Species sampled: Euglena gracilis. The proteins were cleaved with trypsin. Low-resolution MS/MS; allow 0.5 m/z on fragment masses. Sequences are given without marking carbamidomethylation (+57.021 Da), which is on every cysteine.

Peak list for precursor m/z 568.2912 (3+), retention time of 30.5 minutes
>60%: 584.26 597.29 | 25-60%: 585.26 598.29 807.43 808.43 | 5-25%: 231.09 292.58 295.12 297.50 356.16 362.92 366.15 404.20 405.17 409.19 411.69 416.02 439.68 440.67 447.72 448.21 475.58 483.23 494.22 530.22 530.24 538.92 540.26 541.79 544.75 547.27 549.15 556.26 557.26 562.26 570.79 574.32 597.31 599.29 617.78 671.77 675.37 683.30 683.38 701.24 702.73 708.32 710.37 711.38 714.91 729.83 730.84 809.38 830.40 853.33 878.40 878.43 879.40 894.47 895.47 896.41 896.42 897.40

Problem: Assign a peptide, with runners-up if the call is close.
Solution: HIDFAPQSPLGGGPPGR
ID confidence: 99%

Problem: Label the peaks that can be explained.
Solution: 366.15 b3 | 404.20 y9^2+ | 409.19 y4-17 | 447.72 y10^2+ | 483.23 y5 | 540.26 y6 | 584.26 b5 | 585.26 b5 13C | 597.29 y7 | 710.37 y8 | 711.38 y8 13C | 807.43 y9 | 808.43 y9 13C | 878.40 b8-18 | 879.40 b8-17 | 894.47 y10 | 895.47 y10 13C | 896.41 b8

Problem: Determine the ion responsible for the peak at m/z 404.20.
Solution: m/z: 404.20 | Ion: y9^2+ | Description: the last 9 residues (PLGGGPPGR), charge 2+

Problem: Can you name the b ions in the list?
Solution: b3, b5 and b8.

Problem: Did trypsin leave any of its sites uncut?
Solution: Count: 0.